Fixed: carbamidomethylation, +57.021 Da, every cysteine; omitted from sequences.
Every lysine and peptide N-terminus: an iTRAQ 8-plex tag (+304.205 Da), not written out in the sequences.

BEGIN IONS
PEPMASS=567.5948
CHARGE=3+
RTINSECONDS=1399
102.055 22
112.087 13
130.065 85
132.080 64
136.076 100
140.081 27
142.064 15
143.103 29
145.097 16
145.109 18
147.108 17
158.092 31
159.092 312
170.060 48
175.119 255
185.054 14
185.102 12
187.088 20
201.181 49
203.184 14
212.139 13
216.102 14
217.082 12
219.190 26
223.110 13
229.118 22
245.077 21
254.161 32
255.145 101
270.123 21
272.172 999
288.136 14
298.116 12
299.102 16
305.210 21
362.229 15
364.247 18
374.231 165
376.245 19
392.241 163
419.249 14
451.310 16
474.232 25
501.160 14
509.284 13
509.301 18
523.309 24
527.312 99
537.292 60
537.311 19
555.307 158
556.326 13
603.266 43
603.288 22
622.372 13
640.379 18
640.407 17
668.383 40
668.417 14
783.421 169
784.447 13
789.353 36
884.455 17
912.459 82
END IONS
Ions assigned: 175.12: y1 +R; 272.17: y2 +P; 474.23: y4 +SD; 603.27: y5 +E; 789.35: y6 +W; 392.24: b1 +S; 555.31: b2 +Y; 668.38: b3 +L; 783.42: b4 +D; 912.46: b5 +E; 158.09: y1-NH3; 254.16: y2-H2O; 255.15: y2-NH3; 537.29: b2-H2O; 364.25: a1; 527.31: a2; 640.41: a3; 217.08: internal ES; 229.12: internal LD; 245.08: internal DE; 102.06: imm. E; 112.09: imm. R-NH3; 136.08: imm. Y; 159.09: imm. W; 305.21: intact tag
Sequence: SYLDEWESDPR - 99%
Modified residues: only the fixed ones; Chemical formula: C68[13C]7H109N18[15N]O26; Mass error: -21.8 ppm; Stretches of unproven order: S8-D9

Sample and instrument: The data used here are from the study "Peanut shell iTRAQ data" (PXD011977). Sampled organism(s): Arachis hypogaea. Recorded for this sample: run type: fraction series; material: shell; extract: high-pH reversed-phase peptide fraction; itraq channels: mixed treatment conditions. The proteins underwent trypsin digestion. Data were collected on TripleTOF 5600.